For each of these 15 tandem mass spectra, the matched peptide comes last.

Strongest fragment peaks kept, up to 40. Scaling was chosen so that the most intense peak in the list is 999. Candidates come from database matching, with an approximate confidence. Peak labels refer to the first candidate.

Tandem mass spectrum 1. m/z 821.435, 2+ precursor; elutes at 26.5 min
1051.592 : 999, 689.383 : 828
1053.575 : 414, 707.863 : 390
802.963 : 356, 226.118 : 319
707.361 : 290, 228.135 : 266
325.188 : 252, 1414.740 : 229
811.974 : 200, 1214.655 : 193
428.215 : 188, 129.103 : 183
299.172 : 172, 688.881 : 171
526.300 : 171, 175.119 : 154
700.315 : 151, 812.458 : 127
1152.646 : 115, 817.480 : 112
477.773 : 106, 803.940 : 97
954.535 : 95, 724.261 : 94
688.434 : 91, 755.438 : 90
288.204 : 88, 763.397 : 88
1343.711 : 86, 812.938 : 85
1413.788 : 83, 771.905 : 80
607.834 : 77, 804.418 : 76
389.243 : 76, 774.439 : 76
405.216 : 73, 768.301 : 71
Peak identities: 175.119 [y1], 688.434 [y6], 817.480 [y7], 954.535 [y8], 477.773 [y8^2+], 1051.592 [y9], 526.300 [y9^2+], 1214.655 [y10], 607.834 [y10^2+], 1414.740 [y12], 771.905 [y13^2+], 228.135 [b2], 299.172 [b3], 428.215 [b4]
Likeliest peptide: VQAEYPHEVITTVR
Confidence: 99%

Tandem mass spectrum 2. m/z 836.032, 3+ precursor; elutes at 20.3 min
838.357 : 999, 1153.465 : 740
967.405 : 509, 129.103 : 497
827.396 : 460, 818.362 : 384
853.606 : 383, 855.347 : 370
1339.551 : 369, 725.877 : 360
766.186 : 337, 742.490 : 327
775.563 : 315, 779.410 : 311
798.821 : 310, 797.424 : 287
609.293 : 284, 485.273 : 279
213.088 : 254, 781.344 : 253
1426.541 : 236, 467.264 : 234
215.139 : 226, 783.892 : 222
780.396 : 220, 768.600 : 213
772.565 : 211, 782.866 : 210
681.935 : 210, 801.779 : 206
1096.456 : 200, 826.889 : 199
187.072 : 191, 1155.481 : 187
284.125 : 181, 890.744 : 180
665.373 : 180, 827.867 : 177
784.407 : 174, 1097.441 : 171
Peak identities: 609.293 [y5], 781.344 [y7], 838.357 [y8], 967.405 [y9], 1096.456 [y10], 1153.465 [y11], 1339.551 [y13], 1426.541 [y14], 855.347 [y17^2+], 485.273 [b4], 797.424 [b7], 129.103 [y1-H2O], 467.264 [b4-H2O], 665.373 [b6-H2O], 779.410 [b7-H2O], 780.396 [b7-NH3], 215.139 [a2], 187.072 [DA internal], 213.088 [PD internal], 284.125 [PDA internal]
Likeliest peptide: ELKNPTNPDASGEGEEGGDFDEAK
Confidence: 90%

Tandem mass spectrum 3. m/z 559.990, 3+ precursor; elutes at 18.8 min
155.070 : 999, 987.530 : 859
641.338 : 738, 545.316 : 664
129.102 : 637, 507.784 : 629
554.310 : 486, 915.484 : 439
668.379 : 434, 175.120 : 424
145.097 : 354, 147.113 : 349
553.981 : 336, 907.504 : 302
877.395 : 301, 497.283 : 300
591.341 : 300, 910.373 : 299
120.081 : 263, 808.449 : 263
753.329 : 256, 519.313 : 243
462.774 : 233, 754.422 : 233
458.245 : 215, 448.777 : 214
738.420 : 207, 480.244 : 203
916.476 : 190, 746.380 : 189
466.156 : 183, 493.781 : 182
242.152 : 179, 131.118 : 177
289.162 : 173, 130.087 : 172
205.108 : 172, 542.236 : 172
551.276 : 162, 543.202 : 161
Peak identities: 175.120 [y1], 497.283 [y5], 554.310 [y6], 641.338 [y7], 754.422 [b7], 462.774 [b9^2+], 519.313 [b10^2+], 591.341 [b12^2+], 668.379 [b14^2+], 808.449 [b8-NH3], 907.504 [b9-NH3], 553.981 [p-H2O^3+]
Likeliest peptide: TRRPVSGAVLSGPGPAR
Confidence: 90%

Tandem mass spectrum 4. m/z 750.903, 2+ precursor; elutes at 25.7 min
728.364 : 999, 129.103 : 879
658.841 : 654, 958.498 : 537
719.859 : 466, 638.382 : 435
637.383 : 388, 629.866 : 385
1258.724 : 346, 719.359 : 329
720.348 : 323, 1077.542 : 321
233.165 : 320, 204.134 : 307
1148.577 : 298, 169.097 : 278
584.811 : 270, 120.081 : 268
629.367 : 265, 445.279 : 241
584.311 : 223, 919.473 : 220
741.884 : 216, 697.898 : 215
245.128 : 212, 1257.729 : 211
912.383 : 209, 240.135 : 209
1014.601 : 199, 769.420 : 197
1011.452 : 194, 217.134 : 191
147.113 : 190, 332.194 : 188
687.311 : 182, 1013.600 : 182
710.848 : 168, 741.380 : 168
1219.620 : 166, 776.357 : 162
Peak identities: 147.113 [y1], 919.473 [y8], 1077.542 [y10], 1148.577 [y11], 1219.620 [y12], 658.841 [y13^2+], 129.103 [y1-H2O]
Likeliest peptide: ALPAASASQSVELEK
Confidence: 90%

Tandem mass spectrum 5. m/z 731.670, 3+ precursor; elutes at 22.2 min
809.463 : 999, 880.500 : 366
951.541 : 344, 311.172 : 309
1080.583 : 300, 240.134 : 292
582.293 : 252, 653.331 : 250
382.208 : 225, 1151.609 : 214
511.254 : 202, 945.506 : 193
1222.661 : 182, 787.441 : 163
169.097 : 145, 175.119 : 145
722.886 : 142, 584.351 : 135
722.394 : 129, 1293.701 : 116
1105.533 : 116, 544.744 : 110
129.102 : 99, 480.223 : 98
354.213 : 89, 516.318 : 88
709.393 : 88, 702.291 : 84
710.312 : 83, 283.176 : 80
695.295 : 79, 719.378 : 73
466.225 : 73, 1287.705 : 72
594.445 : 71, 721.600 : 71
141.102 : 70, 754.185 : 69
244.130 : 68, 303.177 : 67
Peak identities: 175.119 [y1], 516.318 [y4], 787.441 [y7], 945.506 [y9], 1105.533 [y10], 480.223 [b8^2+], 544.744 [b9^2+]
Likeliest peptide: LHVHDENNEC[Carbamidomethyl]GTGDVVEIR
Confidence: 90%

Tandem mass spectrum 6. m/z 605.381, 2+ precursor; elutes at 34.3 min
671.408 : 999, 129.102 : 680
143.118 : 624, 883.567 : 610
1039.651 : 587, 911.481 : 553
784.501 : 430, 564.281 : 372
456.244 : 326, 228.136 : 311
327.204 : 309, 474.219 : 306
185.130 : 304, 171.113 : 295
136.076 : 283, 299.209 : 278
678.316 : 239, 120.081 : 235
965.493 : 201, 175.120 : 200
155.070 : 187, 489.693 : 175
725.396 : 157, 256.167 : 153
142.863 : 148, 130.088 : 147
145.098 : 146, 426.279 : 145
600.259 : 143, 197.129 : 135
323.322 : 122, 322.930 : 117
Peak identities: 671.408 [y6], 784.501 [y7], 883.567 [y8], 1039.651 [y10], 171.113 [b2], 228.136 [b3], 327.204 [b4], 426.279 [b5], 129.102 [y1-H2O], 130.088 [y1-NH3], 143.118 [a2], 299.209 [a4], 256.167 [VGV internal]
Likeliest peptide: AVGVVLPELKGK
Confidence: 90%

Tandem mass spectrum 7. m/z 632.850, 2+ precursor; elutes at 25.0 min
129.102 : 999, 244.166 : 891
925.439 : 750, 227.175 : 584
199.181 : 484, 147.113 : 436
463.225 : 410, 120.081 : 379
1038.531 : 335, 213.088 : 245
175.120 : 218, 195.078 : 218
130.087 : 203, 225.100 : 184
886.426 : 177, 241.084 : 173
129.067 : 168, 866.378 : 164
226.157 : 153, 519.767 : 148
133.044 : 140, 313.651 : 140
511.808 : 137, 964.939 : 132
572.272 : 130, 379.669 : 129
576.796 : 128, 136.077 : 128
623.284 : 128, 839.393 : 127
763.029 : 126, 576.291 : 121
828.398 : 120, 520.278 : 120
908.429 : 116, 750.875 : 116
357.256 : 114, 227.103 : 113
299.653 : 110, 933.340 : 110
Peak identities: 147.113 [y1], 828.398 [y7], 925.439 [y8], 463.225 [y8^2+], 1038.531 [y9], 519.767 [y9^2+], 227.175 [b2], 129.102 [y1-H2O], 130.087 [y1-NH3], 908.429 [y8-NH3], 199.181 [a2]
Likeliest peptide: IILPDNDSHLK
Confidence: 90%

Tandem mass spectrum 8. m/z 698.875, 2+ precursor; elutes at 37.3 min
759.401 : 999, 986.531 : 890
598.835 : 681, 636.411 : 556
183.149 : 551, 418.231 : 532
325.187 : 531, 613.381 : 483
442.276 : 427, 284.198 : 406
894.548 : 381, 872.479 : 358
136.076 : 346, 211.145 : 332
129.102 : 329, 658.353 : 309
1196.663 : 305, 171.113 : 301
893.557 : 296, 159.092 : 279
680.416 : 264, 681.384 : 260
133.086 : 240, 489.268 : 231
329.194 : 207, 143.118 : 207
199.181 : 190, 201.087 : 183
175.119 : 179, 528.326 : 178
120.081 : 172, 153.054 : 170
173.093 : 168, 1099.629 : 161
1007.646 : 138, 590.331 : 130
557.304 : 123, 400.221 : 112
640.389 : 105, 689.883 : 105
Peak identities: 175.119 [y1], 329.194 [y3], 442.276 [y4], 557.304 [y5], 658.353 [y6], 759.401 [y7], 872.479 [y8], 986.531 [y9], 1196.663 [y11], 598.835 [y11^2+], 201.087 [b2], 173.093 [a2], 183.149 [PL-CO internal], 211.145 [PL internal], 325.187 [PLN internal]
Likeliest peptide: AEPLNITTDLPGR
Confidence: 99%

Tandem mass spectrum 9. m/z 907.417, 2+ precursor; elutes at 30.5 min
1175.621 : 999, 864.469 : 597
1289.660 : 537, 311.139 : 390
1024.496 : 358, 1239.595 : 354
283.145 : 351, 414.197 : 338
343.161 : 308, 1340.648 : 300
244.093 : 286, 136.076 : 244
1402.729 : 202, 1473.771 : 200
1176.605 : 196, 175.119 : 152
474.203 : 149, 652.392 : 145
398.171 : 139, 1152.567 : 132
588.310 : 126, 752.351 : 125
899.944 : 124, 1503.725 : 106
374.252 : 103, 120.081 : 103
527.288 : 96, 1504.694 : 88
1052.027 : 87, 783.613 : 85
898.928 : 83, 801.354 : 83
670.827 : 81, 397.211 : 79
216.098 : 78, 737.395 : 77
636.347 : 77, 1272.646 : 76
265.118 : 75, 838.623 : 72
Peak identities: 175.119 [y1], 652.392 [y5], 864.469 [y7], 1024.496 [y8], 1152.567 [y9], 1239.595 [y10], 1340.648 [y11], 670.827 [y11^2+], 1503.725 [y12], 752.351 [y12^2+], 311.139 [b2], 474.203 [b3], 283.145 [a2], 216.098 [SQ internal], 265.118 [YT internal], 343.161 [DIN internal], 120.081 [imm(F)], 136.076 [imm(Y)]
Likeliest peptide: YFYTSQC[Carbamidomethyl]PDINHLR
Confidence: 99%

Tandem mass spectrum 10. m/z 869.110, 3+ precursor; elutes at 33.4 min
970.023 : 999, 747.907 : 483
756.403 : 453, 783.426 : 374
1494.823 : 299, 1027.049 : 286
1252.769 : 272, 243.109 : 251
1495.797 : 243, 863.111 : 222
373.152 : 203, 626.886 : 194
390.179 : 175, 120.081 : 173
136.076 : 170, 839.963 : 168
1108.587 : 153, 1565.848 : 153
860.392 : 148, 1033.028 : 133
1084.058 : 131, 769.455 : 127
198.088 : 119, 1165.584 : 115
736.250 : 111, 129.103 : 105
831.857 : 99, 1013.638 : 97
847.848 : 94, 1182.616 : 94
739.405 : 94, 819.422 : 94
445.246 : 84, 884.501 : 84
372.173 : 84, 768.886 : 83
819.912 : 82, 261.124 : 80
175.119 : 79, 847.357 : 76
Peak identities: 175.119 [y1], 756.403 [y7], 884.501 [y8], 1494.823 [y14], 747.907 [y14^2+], 1565.848 [y15], 783.426 [y15^2+], 839.963 [y16^2+], 970.023 [y18^2+], 1027.049 [y19^2+], 1108.587 [y20^2+], 243.109 [b2], 390.179 [b3], 372.173 [b3-H2O], 373.152 [b3-NH3], 863.111 [p-H2O^3+], 261.124 [PY internal], 445.246 [PYLA internal], 120.081 [imm(F)], 136.076 [imm(Y)]
Likeliest peptide: QNFYNPYLAPVGTQQKPTGPTQR
Confidence: 90%

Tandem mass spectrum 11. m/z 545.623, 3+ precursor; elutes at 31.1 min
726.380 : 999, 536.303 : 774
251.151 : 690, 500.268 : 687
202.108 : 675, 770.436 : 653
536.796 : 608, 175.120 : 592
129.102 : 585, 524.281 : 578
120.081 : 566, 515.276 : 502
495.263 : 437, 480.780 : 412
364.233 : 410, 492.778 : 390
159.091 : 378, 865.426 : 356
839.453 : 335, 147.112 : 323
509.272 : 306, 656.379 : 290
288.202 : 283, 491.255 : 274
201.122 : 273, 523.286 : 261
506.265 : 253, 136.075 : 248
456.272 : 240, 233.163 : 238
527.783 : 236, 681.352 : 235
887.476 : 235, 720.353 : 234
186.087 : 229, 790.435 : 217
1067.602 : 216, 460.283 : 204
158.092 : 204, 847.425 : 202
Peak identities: 147.112 [y1], 495.263 [y4], 681.352 [y5], 865.426 [y7], 456.272 [b3], 656.379 [b5], 770.436 [b6], 129.102 [y1-H2O], 847.425 [y7-H2O], 159.091 [imm(W)]
Likeliest peptide: RIWISNPSWPNHK
Confidence: 99%

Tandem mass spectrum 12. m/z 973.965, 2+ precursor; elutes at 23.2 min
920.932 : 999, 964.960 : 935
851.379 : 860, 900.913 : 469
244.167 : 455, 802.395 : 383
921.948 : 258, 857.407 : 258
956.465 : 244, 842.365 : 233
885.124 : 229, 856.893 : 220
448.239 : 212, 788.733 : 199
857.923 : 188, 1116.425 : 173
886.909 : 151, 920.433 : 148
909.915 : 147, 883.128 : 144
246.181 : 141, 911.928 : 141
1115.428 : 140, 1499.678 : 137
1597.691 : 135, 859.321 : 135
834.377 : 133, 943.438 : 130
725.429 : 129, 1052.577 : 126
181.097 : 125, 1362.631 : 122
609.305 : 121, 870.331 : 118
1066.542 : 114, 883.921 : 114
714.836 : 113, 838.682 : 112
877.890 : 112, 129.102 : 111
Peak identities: 246.181 [y2], 448.239 [y4], 609.305 [y10^2+], 802.395 [y14^2+], 1362.631 [b12], 1499.678 [b13], 851.379 [b15^2+], 900.913 [b16^2+], 129.102 [y1-H2O], 842.365 [b15-H2O^2+], 964.960 [p-H2O^2+]
Likeliest peptide: EVDSLADRFNQSHSDVK
Confidence: 90%

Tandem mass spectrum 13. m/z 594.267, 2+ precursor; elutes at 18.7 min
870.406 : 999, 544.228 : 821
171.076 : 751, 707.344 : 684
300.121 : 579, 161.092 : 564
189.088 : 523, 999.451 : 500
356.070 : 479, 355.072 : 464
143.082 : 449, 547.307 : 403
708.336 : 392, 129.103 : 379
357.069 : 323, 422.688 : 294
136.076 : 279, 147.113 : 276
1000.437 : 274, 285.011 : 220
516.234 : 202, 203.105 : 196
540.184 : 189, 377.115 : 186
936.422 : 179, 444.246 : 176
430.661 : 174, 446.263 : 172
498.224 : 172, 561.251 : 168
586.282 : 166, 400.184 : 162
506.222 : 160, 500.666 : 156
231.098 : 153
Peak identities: 147.113 [y1], 446.263 [y4], 547.307 [y5], 707.344 [y6], 870.406 [y7], 999.451 [y8], 189.088 [b2], 129.103 [y1-H2O], 171.076 [b2-H2O], 300.121 [b3-H2O], 161.092 [a2], 203.105 [TE-CO internal], 231.098 [TE internal], 377.115 [C[Carbamidomethyl]TD internal], 136.076 [imm(Y)]
Likeliest peptide: STEYC[Carbamidomethyl]TDIAK
Confidence: 99%

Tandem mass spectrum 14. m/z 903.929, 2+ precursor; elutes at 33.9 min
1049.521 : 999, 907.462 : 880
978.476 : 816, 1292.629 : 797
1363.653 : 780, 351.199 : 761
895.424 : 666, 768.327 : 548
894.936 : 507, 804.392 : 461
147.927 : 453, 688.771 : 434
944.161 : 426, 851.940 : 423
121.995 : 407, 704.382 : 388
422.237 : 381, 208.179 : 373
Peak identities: 351.199 [y3], 422.237 [y4], 907.462 [y9], 978.476 [y10], 1049.521 [y11], 1292.629 [y13], 1363.653 [y14], 894.936 [p-H2O^2+], 895.424 [p-NH3^2+]
Likeliest peptide: AEDKANEAAGAVEEAFGK
Confidence: 90%

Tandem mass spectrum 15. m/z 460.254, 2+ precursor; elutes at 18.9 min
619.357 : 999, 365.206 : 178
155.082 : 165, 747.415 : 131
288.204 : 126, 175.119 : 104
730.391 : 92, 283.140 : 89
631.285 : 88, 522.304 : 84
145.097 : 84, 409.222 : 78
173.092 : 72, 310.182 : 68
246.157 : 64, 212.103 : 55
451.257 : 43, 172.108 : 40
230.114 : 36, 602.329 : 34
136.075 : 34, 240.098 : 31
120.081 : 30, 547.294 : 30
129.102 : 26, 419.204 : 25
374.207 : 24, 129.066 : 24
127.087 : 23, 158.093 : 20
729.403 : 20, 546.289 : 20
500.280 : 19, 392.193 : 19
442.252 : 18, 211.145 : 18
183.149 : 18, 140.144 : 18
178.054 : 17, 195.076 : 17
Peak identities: 175.119 [y1], 246.157 [y2], 409.222 [y3], 522.304 [y4], 619.357 [y5], 310.182 [y5^2+], 747.415 [y6], 173.092 [b2], 158.093 [y1-NH3], 392.193 [y3-NH3], 602.329 [y5-NH3], 730.391 [y6-NH3], 155.082 [b2-H2O], 283.140 [b3-H2O], 145.097 [a2], 183.149 [PL-CO internal], 211.145 [PL internal], 212.103 [TQ-H2O internal], 230.114 [TQ internal], 374.207 [PLY internal], 136.075 [imm(Y)]
Likeliest peptide: ATQPLYAR
Confidence: 99%

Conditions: The proteins underwent trypsin digestion. Mass spectrometer LTQ Orbitrap Elite, fragmentation HCD.